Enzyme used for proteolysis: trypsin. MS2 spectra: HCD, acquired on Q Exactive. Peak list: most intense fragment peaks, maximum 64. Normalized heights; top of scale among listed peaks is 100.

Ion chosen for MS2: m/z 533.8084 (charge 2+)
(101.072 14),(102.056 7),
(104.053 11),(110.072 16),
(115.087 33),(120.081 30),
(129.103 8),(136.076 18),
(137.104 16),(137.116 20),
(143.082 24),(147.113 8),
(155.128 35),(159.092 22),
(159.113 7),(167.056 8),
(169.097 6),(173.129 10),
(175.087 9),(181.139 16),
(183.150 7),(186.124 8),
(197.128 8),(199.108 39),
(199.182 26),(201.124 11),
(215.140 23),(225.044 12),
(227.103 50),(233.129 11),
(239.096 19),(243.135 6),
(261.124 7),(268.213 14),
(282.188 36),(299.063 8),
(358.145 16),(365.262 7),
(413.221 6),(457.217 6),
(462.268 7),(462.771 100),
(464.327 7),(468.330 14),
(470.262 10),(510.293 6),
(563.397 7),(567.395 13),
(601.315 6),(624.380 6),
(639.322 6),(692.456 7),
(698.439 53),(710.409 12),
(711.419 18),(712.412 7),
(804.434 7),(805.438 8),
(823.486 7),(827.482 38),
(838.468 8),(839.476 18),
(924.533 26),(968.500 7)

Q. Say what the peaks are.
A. {"y1+ +K[Label:13C(6)15N(2)]": 155.128, "y2+ +L": 268.213, "y4+ +SL": 468.330, "y5+ +V": 567.395, "y6+ +M": 698.439, "y7+ +E": 827.482, "y8+ +P": 924.533, "y8++": 462.771, "b2+ +AA": 143.082, "y1-H2O+": 137.116, "a2+": 115.087, "internal PEM": 358.145, "immonium E": 102.056, "immonium M": 104.053}

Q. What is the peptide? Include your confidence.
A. AAPEMVSLLK[Label:13C(6)15N(2)] (99%)

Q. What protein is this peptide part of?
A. Glutaryl-CoA dehydrogenase, mitochondrial (GCDH, Q92947), residues 362 to 371.

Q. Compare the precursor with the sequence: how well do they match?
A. Theoretical m/z = 533.8065, thus error = +3.6 ppm.

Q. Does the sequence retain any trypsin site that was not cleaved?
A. The peptide contains none.

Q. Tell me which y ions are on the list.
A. y1, y2, y4, y5, y6, y7 and y8.